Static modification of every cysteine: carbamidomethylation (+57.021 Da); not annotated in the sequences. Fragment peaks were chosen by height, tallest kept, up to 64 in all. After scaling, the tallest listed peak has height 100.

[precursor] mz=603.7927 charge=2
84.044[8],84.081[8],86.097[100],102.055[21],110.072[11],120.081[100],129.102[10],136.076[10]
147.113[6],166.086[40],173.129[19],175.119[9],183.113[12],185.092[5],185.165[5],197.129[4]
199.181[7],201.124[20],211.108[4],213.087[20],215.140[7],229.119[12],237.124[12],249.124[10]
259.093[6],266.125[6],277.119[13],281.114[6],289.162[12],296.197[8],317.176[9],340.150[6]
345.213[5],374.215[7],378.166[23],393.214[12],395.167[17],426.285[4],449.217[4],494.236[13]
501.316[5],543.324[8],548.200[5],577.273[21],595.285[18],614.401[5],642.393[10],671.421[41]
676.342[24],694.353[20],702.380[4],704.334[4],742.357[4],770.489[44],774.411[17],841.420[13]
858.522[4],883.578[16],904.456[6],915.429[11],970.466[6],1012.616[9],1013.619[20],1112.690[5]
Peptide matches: {"AGHEVTVFEAF": "99%"}
PTMs: none
Calculated monoisotopic mass: 1205.5717 Da
Error: -0.7 ppm
Explained intensity: 35%
Bonds covered: 8 of 10
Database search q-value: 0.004
Neutral mass: 1205.571 Da
Explained peaks: immonium E-H2O at 84.044; immonium E at 102.055; immonium H at 110.072; immonium F at 120.081; y1 at 166.086; y2 at 237.124; b3 at 266.125; b4 at 395.167; b5 at 494.236; b6-H2O at 577.273; b6 at 595.285; b7-H2O at 676.342; b7 at 694.353; b8 at 841.420; b9 at 970.466

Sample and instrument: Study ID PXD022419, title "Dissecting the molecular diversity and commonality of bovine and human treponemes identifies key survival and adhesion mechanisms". Experimental condition: organism: Treponema phagedenis; material: cell pellet. Enzymatic digestion was performed using trypsin. Acquisition was done on Q Exactive.